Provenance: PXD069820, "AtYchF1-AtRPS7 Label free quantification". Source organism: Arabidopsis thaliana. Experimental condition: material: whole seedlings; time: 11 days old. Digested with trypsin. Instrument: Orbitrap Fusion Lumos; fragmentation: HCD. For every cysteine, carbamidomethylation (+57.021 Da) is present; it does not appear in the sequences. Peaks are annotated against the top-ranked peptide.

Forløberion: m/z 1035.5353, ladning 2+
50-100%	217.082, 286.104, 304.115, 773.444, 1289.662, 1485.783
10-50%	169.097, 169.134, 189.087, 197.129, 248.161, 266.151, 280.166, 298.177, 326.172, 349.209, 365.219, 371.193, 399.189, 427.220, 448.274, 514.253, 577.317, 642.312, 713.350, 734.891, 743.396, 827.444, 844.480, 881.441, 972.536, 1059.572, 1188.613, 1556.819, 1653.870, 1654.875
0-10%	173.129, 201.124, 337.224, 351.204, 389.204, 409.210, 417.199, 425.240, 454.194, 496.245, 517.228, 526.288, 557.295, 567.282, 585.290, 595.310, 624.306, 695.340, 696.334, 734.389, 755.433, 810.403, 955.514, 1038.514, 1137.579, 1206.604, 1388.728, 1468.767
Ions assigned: 169.097 is PA internal, 169.134 is PV-CO internal, 173.129 is SL-CO internal, 189.087 is a2+, 197.129 is PV internal, 201.124 is SL internal, 217.082 is b2+, 248.161 is y2+, 266.151 is PAP internal, 280.166 is SLP-H2O internal, 286.104 is b3-H2O+, 298.177 is SLP internal, 304.115 is b3+, 326.172 is PVE internal, 349.209 is y3+, 365.219 is PAPV internal, 389.204 is a4+, 399.189 is b4-H2O+, 417.199 is b4+, 425.240 is PVEV internal, 427.220 is ESLP internal, 448.274 is y4+, 496.245 is b5-H2O+, 514.253 is b5+, 526.288 is PVEVT internal, 557.295 is a6+, 567.282 is b6-H2O+, 577.317 is y5+, 585.290 is b6+, 595.310 is PAPVTE internal, 642.312 is PVTESQ internal, 734.389 is y14-H2O++, 734.891 is y14-H2O++ iso1, 743.396 is y14++, 755.433 is y7-H2O+, 773.444 is y7+, 827.444 is y16++, 844.480 is y8+, 955.514 is y9-NH3+, 972.536 is y9+, 1059.572 is y10+, 1188.613 is y11+, 1289.662 is y12+, 1388.728 is y13+, 1468.767 is y14-NH3+, 1485.783 is y14+, 1556.819 is y15+, 1653.870 is y16+, 1654.875 is y16+ iso1
Plausible peptides:
- SESLPAPVTESQAPVEVTTK - 99%
Modified residues: none | Molecular formula: C89H148N22O34 | Share of listed intensity explained: 89% | Bond coverage: 16 of 19 | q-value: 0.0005 | From protein: Cytosolic calcium-binding protein 1 (CCaP1, Q9SXE9) | Protein's organism: Arabidopsis thaliana | Measured neutral mass: 2069.056 Da | Peptide ends: one end was not made by the enzyme